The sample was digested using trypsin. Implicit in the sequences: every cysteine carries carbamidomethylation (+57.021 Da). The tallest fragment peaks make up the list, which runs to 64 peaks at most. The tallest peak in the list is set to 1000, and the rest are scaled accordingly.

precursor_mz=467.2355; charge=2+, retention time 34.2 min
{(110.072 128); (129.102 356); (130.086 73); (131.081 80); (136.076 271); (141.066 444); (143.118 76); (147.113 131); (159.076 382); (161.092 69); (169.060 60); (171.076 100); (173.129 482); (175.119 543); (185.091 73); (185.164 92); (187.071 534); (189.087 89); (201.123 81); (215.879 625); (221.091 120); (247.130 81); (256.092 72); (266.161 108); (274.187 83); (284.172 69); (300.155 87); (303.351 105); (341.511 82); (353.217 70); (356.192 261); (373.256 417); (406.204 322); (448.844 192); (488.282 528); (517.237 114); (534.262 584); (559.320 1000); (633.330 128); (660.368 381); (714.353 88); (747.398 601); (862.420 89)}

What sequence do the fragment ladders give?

Neutral precursor mass: 932.456 Da, from m/z 467.2355 at charge 2+.

y ladder (C-terminus first), start = water + proton (19.018):
y1 175.119: +156.101 = R
y2 274.187: +99.068 = V
y3 373.256: +99.069 = V
y4 488.282: +115.026 = D
y5 559.320: +71.038 = A
y6 660.368: +101.048 = T
y7 747.398: +87.030 = S
y8 862.420: +115.022 = D
The whole peptide (MH+) lies 71.04 above the last y ion, matching A

matched_peptide = ADSTADVVR; calculated_mass = 932.456 Da.

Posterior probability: 0.99
Fragment matches: 175.12 y1, 274.19 y2, 373.26 y3, 488.28 y4, 559.32 y5, 660.37 y6, 747.40 y7, 862.42 y8, 187.07 b2, 169.06 b2-H2O, 256.09 b3-H2O, 159.08 a2, 161.09 internal-ST-CO, 171.08 internal-ST-H2O, 189.09 internal-ST